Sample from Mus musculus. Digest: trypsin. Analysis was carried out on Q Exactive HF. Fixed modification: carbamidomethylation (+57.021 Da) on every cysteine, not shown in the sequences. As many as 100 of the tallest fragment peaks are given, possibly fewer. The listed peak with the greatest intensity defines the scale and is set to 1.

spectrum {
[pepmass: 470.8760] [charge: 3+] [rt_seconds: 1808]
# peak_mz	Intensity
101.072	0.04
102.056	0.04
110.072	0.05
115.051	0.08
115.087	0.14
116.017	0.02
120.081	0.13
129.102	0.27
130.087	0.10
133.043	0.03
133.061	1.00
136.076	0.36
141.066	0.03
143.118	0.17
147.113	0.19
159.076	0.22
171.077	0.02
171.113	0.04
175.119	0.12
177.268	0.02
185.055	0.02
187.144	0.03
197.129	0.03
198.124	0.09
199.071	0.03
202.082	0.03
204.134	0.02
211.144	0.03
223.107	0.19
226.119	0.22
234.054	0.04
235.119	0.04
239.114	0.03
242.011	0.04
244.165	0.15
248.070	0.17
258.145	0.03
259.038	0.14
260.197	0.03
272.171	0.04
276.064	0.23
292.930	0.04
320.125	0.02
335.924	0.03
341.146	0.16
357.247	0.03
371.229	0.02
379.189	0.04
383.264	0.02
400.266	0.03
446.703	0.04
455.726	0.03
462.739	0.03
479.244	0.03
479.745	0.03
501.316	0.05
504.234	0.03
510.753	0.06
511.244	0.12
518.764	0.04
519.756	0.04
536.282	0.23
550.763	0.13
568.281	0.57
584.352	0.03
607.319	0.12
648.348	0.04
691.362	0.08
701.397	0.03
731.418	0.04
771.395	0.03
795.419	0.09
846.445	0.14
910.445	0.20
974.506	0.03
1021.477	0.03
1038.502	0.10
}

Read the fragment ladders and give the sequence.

Neutral mass 1409.606 Da (precursor m/z 470.8760, 3+).

The y-ion series, read from the C-terminus, with a start of 19.018 (water plus a proton):
y1 147.113: +128.095 = K
y2 244.165: +97.052 = P
y3 400.266: +156.101 = R
y4 501.316: +101.050 = T
y5 648.348: +147.032 = M(+15.99)
y6 795.419: +147.071 = F
y7 910.445: +115.026 = D
y8 1038.502: +128.057 = Q
Gap from the last y ion to MH+: 372.11 = a gap, left open

These singly charged ions give only part of the sequence: <gap 372.11>QDFM[Oxidation]TRPK.

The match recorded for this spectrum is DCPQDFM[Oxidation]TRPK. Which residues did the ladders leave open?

- DC[Carbamidomethyl]P: calculated 372.110, observed 372.11
The whole peptide comes to 1409.607 Da, against 1409.606 measured.

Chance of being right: 99%
Peak labels: y1 147.113, y2 244.165, y3 400.266, y4 501.316, y5 648.348, y6 795.419, y7 910.445, y7^2 455.726, y8 1038.502, y8^2 519.756, y9^2 568.281, y9^3 379.189, b2 276.064, y1-18 129.102, y1-17 130.087, y5-64 584.352, y6-64 731.418, y7-64 846.445, y8-64 974.506, y8-17 1021.477, y8-18^2 510.753, y8-17^2 511.244, y9-64^2 536.282, a2 248.070, internal-PQD 341.146, Q immonium 101.072, F immonium 120.081, C(cam) immonium 133.043